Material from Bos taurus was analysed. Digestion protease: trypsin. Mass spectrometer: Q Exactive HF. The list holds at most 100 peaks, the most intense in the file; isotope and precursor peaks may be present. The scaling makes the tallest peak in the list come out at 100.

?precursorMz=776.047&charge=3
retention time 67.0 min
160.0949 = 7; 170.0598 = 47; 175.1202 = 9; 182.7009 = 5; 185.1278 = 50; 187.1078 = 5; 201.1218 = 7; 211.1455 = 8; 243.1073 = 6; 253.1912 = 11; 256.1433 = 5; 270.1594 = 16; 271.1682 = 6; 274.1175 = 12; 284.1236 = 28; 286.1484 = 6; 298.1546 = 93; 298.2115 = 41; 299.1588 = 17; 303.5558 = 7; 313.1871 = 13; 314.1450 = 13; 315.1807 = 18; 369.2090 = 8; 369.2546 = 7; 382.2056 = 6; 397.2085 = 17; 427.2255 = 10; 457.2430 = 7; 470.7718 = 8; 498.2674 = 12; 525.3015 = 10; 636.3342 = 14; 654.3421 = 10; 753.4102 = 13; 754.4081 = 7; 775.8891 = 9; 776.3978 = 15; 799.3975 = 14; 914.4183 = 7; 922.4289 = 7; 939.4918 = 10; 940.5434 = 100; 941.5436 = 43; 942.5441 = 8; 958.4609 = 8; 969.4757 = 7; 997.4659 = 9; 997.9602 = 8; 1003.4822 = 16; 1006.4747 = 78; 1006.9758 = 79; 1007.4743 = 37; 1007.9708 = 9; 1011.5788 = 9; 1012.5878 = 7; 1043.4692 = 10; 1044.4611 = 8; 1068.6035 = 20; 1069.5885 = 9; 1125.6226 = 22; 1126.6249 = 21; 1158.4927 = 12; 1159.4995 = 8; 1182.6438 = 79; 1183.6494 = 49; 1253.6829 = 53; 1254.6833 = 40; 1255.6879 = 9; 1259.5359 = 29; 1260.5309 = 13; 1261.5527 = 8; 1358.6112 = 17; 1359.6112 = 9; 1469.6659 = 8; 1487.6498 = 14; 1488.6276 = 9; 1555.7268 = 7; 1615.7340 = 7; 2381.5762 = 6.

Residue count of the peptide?
Its length is 19 residues.

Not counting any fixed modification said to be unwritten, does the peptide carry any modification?
No modification to report.

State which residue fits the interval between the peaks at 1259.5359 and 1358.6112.
Gap: 99.0753 | Match: valine (V) | Residue mass: 99.0684

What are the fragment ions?
y3 457.2430
y6 799.3975
y7 914.4183
y8 1043.4692
y9 1158.4927
y10 1259.5359
y11 1358.6112
y12 1487.6498
y13 1615.7340
y15++ 922.4289
y17++ 1006.4747
b2 315.1807
y17-H2O++ 997.4659
b2-NH3 298.1546
int(PAD) 284.1236
int(PADL) 397.2085
int(PADLK) 525.3015
int(PADLKE) 654.3421
b2-NH3 isotope 299.1588
y17-H2O++ isotope 997.9602
y17++ isotope 1006.9758
y17++ 2nd isotope 1007.4743
y17++ 3rd isotope 1007.9708
y9 isotope 1159.4995
y10 isotope 1260.5309
y11 isotope 1359.6112

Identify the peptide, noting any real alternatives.
WKPADLKEVTDEDLNDYFK (99%)
Further peaks fit a co-eluting peptide: ALIAGGGAPEIELALR [z=2] - y1 175.1202, b2 185.1278, b3 298.2115, y8 940.5434, y9 1011.5788, y10 1068.6035, y11 1125.6226, y12 1182.6438, y13 1253.6829